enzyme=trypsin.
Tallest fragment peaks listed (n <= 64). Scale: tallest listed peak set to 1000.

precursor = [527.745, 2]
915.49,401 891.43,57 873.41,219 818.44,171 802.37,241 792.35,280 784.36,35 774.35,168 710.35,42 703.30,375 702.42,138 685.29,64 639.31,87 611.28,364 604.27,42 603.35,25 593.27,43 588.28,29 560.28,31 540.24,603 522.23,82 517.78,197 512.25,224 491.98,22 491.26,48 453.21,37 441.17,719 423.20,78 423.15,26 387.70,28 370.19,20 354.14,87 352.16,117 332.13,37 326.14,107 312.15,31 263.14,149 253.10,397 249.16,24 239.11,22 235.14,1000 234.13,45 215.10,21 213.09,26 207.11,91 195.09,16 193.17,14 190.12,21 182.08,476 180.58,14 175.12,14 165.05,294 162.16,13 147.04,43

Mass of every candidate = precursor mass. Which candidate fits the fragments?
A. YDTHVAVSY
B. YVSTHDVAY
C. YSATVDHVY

The peptide is YVSTHDVAY (B).

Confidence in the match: secure, 99%
What each peak is: 182.08: y(1) | 215.10: int. DV | 235.14: a(2) | 239.11: int. TH | 263.14: b(2) | 326.14: int. STH | 352.16: b(6)^2 | 354.14: int. THD | 441.17: int. STHD | 453.21: int. THDV | 560.28: a(5) | 588.28: b(5) | 604.27: y(5) | 685.29: b(6)-18 | 703.30: b(6) | 774.35: y(7)-18 | 784.36: b(7)-18 | 792.35: y(7) | 802.37: b(7) | 873.41: b(8) | 891.43: y(8)